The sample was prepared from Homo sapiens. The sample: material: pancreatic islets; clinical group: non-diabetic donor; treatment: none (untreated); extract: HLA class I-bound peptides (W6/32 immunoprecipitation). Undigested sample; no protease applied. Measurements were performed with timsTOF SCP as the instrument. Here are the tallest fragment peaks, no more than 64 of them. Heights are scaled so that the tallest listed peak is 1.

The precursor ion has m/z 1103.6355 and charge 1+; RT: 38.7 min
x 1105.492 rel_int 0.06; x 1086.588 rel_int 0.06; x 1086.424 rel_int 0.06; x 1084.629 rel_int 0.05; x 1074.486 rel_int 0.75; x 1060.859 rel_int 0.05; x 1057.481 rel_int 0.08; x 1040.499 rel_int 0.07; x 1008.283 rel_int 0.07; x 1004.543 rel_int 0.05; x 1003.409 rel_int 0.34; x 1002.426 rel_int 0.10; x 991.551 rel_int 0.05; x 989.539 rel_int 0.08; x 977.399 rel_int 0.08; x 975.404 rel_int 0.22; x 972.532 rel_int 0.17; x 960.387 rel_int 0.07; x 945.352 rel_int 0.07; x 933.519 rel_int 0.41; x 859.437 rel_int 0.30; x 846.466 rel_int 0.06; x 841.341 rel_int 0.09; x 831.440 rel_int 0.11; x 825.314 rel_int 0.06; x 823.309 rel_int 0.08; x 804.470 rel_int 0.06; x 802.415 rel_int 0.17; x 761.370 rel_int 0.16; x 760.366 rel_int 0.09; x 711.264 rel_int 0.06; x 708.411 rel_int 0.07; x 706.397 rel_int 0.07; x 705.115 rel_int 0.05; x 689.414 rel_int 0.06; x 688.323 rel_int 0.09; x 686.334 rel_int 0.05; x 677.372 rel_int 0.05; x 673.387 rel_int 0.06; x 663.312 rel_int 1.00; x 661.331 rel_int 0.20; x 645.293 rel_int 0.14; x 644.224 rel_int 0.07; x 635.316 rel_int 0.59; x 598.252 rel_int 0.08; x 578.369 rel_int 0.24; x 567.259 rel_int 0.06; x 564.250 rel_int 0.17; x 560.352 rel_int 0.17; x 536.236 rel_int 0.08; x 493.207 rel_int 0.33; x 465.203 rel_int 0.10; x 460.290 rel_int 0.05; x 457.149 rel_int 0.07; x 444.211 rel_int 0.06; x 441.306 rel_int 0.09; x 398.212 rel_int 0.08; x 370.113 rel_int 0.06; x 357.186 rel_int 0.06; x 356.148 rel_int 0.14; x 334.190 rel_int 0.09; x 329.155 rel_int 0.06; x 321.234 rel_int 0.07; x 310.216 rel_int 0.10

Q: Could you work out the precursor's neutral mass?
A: First m/z − 1.00728, then × 1: 1102.628 Da.

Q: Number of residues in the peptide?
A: 10 residues in total.

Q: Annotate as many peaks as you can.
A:
mz,ion
441.31,y4
578.37,y5 +H
933.52,y8 +PEE
1004.54,y9 +A
663.31,b6
760.37,b7 +P
859.44,b8 +V
972.53,b9 +L
645.29,b6-H2O
635.32,a6
831.44,a8
1086.59,parent-NH3
310.22,internal PVL
334.19,internal HPV
356.15,internal PEE
493.21,internal PEEH

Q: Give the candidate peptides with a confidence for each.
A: VAPEEHPVLL, 90%

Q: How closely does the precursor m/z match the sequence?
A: By calculation the m/z is 1103.6095, which means an error of +23.5 ppm.

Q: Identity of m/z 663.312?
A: m/z 663.312 is identified as b6, representing the first 6 residues (VAPEEH), charge 1+.